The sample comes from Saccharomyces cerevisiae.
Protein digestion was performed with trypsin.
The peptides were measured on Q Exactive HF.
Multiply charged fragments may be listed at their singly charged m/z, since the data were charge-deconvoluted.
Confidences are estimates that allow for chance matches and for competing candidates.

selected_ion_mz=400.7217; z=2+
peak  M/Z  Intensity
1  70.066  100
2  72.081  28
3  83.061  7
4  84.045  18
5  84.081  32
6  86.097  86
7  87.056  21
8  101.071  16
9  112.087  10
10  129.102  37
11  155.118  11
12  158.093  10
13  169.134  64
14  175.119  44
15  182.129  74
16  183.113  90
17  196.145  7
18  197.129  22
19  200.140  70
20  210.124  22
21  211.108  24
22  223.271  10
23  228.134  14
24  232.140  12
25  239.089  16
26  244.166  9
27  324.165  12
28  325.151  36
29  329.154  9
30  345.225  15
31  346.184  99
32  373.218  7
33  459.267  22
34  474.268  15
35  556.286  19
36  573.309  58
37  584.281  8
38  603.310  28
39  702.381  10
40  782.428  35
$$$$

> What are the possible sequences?
QVNIGNR 0.98

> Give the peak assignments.
175.119 = y1 +R | 346.184 = y3 +GN | 459.267 = y4 +I | 573.309 = y5 +N | 228.134 = b2 +QV | 158.093 = y1-NH3 | 329.154 = y3-NH3 | 556.286 = y5-NH3 | 210.124 = b2-H2O | 211.108 = b2-NH3 | 324.165 = b3-H2O | 325.151 = b3-NH3 | 101.071 = a1 | 200.140 = a2 | 72.081 = Imm-V | 84.045 = Imm-Q-NH3 | 86.097 = Imm-L/I | 87.056 = Imm-N | 112.087 = Imm-R-NH3

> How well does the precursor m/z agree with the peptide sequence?
The theoretical value, m/z 400.7223, yields a relative error of -1.5 ppm.

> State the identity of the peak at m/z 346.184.
That's y3 at m/z 346.184, in other words the last 3 residues (GNR), charge 1+.

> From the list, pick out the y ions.
y1, y3, y4 and y5.

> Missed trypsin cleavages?
No missed cleavages.